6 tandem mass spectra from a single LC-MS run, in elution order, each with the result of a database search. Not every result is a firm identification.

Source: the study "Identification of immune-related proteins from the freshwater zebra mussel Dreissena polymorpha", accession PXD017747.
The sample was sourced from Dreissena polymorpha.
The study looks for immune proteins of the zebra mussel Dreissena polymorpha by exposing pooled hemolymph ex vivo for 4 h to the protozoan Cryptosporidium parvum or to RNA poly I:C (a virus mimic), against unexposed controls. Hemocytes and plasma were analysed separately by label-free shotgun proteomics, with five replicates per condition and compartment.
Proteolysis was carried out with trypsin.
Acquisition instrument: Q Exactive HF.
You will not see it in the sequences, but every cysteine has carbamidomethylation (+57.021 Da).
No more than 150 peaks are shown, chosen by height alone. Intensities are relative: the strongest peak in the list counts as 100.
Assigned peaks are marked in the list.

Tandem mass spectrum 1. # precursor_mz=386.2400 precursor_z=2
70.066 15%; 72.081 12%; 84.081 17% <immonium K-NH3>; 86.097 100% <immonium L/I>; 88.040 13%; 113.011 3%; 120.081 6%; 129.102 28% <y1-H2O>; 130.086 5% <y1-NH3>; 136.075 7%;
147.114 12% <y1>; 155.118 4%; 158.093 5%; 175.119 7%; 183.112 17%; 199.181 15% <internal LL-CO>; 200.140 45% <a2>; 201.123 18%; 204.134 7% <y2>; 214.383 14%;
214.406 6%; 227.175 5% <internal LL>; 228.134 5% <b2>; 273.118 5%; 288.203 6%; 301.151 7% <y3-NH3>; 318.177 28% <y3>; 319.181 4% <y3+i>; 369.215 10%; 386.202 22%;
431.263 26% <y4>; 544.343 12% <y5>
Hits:
1. NLLINGK	probable, 90%
Modifications: none | Calculated mass: 770.4650 Da | Precursor error: +0.5 ppm

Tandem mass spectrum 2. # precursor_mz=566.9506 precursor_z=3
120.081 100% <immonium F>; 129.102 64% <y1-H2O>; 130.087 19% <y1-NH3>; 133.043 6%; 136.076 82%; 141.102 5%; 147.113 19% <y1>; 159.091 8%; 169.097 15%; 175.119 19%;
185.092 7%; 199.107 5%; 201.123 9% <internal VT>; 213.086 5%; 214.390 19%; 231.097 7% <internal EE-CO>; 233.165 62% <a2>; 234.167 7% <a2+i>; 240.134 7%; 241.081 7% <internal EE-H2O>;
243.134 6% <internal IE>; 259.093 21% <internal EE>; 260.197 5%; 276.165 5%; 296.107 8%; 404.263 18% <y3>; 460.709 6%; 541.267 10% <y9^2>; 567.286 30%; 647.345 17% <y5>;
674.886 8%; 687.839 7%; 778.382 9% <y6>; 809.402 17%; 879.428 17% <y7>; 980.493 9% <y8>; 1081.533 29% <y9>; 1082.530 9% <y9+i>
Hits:
1. FIEEVTTTMQDTRK	confident, 99%
Modifications: none | Calculated mass: 1697.8294 Da | Precursor error: +0.3 ppm | Species: Dreissena polymorpha

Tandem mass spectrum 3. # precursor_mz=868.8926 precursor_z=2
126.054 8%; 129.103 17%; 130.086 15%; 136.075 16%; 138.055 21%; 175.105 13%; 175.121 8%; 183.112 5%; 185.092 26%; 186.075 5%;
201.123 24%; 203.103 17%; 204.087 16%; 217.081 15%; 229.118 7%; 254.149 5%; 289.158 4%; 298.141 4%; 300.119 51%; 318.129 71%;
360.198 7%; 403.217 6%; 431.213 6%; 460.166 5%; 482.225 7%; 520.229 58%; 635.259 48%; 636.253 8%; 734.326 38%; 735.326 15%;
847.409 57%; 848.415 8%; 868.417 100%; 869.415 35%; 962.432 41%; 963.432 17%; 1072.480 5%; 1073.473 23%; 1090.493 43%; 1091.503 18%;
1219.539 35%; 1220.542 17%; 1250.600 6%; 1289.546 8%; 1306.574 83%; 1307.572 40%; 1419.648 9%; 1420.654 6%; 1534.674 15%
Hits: none found

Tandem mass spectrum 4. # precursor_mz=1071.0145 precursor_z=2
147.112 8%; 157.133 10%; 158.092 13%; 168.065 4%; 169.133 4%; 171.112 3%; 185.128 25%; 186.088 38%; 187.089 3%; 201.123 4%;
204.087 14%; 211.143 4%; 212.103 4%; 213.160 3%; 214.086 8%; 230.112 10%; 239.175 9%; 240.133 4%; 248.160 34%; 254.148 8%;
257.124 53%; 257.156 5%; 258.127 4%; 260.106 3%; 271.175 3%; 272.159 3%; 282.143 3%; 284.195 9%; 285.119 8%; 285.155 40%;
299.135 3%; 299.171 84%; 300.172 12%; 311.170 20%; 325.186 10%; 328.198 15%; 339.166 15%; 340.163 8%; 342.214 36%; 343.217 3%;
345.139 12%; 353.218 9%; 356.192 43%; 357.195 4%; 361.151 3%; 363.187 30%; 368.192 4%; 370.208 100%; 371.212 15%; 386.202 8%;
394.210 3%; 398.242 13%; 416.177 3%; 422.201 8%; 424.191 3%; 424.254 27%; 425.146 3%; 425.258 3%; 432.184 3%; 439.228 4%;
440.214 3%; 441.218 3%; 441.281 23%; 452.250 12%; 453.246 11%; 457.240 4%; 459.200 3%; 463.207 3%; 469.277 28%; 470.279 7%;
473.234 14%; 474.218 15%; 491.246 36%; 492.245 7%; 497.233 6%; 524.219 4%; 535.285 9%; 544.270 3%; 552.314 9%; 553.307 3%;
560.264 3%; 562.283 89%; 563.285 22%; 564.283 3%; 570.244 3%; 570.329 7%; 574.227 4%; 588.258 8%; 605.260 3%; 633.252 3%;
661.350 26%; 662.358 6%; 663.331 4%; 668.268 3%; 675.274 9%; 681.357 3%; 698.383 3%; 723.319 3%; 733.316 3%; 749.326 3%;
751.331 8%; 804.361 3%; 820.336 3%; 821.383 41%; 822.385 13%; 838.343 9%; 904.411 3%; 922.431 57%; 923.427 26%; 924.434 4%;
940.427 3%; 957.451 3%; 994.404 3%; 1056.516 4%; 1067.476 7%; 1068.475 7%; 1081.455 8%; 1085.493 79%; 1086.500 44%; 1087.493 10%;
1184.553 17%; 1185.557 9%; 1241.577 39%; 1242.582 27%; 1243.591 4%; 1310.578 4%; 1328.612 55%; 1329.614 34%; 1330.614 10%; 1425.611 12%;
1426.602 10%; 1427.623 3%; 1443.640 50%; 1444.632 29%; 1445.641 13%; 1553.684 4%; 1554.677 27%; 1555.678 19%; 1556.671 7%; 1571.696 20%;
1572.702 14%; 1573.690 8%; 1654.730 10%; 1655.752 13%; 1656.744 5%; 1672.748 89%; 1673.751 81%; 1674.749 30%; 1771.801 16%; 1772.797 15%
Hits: unknown

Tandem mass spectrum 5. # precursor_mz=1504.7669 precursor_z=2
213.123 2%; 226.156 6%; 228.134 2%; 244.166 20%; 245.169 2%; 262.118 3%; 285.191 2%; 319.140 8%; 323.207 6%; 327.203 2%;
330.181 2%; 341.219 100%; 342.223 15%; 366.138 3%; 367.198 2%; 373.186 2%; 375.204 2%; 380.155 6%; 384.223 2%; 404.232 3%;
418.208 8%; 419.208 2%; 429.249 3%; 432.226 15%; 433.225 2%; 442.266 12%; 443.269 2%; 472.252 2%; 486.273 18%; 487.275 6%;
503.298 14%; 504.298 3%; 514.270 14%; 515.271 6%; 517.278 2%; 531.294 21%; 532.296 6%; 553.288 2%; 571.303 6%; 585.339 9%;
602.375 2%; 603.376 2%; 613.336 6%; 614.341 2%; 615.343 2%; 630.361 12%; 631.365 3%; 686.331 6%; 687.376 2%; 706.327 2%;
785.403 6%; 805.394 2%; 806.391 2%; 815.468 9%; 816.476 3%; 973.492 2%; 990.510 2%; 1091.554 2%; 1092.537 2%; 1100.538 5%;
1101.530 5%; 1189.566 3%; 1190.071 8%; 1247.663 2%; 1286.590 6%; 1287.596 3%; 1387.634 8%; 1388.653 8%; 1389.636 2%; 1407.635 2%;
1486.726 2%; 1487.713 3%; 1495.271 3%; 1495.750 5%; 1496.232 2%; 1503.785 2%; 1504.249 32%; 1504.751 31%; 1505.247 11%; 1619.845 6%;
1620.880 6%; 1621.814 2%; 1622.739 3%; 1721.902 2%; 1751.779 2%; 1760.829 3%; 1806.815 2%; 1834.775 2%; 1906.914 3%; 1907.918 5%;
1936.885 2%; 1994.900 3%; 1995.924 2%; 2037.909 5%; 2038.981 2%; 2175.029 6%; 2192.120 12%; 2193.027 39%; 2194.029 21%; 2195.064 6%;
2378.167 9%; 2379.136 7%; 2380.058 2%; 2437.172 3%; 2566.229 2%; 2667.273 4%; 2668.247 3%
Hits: unassigned

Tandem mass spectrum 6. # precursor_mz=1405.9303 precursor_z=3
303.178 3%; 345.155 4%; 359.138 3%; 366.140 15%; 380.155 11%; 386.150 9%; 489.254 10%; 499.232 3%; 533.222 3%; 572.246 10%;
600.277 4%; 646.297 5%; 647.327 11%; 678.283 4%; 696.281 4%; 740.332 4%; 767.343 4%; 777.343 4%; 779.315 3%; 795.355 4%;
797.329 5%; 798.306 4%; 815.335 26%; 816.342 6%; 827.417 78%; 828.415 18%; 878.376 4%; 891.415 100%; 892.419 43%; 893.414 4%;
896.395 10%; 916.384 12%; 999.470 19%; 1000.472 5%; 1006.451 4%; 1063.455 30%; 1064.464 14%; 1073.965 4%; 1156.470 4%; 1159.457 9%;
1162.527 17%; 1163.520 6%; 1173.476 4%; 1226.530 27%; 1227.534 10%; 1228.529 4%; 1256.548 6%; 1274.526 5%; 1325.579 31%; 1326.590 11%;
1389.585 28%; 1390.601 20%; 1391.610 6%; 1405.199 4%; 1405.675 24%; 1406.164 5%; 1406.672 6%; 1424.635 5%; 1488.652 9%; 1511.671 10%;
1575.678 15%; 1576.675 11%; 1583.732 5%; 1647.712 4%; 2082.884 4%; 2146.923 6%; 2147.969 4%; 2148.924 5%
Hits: no reliable match